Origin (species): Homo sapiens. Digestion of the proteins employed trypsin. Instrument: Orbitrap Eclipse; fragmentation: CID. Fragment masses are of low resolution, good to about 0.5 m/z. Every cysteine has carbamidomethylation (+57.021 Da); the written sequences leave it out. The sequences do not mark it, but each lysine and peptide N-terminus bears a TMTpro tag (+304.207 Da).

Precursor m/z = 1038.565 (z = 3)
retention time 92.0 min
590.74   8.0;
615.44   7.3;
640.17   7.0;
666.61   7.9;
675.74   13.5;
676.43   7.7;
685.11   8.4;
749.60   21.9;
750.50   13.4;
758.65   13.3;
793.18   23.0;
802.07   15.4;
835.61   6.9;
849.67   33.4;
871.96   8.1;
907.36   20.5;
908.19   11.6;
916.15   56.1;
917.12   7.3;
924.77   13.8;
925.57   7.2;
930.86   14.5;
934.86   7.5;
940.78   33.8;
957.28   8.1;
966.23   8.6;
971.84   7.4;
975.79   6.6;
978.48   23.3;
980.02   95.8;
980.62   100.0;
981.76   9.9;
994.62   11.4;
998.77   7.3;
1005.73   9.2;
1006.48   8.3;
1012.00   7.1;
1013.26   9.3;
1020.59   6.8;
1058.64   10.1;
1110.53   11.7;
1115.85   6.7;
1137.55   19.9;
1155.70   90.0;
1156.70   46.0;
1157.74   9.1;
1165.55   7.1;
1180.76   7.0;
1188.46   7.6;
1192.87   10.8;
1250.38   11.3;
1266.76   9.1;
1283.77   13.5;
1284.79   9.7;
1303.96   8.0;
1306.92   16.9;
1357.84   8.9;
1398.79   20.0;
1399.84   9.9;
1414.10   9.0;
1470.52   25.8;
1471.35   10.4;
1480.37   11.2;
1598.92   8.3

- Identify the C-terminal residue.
  Arginine, R.

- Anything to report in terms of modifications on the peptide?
  Modifications to report: none.

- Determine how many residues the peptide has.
  The peptide is 26 residues long.

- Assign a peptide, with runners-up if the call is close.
  PLHQLATDSTFSLDQPGGTLDLTLIR - 0.99

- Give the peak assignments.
  y5+ (615.44), b10++ (685.11), b11++ (758.65), b12++ (802.07), b13-H2O++ (849.67), b14++ (916.15), b15++ (980.02), y10+ (1058.64), y11+ (1155.70), y11+ isotope (1156.70), b8+ (1180.76), b20++ (1192.87), b21++ (1250.38), y12-NH3+ (1266.76), y12+ (1283.77), y12+ isotope (1284.79), b22++ (1306.92), y13+ (1398.79), y13+ isotope (1399.84), b24++ (1414.10), b25++ (1470.52), y15+ (1598.92)

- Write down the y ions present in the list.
  y5, y10, y11, y12, y13 and y15.

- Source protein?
  Transcription intermediary factor 1-beta (TRIM28, Q13263), residues 719 to 744.